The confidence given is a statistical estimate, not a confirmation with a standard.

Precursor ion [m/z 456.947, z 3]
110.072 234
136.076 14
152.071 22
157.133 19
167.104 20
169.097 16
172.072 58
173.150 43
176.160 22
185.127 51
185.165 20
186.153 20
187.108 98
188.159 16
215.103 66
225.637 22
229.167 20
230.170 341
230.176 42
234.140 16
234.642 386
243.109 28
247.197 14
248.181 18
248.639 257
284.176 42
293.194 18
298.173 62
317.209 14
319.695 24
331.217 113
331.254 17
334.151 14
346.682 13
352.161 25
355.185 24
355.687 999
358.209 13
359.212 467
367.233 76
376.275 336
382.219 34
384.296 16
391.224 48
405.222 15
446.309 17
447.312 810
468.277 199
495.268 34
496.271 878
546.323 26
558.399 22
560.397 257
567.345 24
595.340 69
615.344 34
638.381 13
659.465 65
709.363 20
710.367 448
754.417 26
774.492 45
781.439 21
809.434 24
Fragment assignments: [(376.275, "y1 +K[TMT6plex]"), (447.312, "y2 +A"), (560.397, "y3 +I"), (659.465, "y4 +V"), (774.492, "y5 +D"), (359.212, "b1 +[TMT6plex]-E"), (496.271, "b2 +H"), (248.639, "b2^2"), (595.340, "b3 +V"), (298.173, "b3^2"), (710.367, "b4 +D"), (355.687, "b4^2"), (809.434, "b5 +V"), (405.222, "b5^2"), (346.682, "b4-H2O^2"), (331.217, "a1"), (468.277, "a2"), (567.345, "a3"), (781.439, "a5"), (157.133, "internal IA-CO"), (185.127, "internal IA"), (187.108, "internal VD-CO"), (215.103, "internal VD"), (352.161, "internal HVD"), (110.072, "imm H"), (230.170, "intact tag")]
Proposed sequence: [TMT6plex]-EHVDVIAK[TMT6plex]
Estimated probability: 99%
Modifications: a TMT 6/10/11-plex tag on the N-terminus and a TMT 6/10/11-plex tag on K8
Monoisotopic mass: 1367.8178 Da
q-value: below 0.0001
From protein: Protein RRP5 homolog (PDCD11, Q14690)
Location: 1759-1766
Species: Homo sapiens
Observed mass: 1367.819 Da
Residues the ladder does not order: none

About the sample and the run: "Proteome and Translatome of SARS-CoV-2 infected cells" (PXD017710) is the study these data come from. Organism: Homo sapiens. Conditions of this sample: run type: fraction series; material: cells; fraction: 3. Enzyme: trypsin. These are HCD spectra acquired on Q Exactive HF.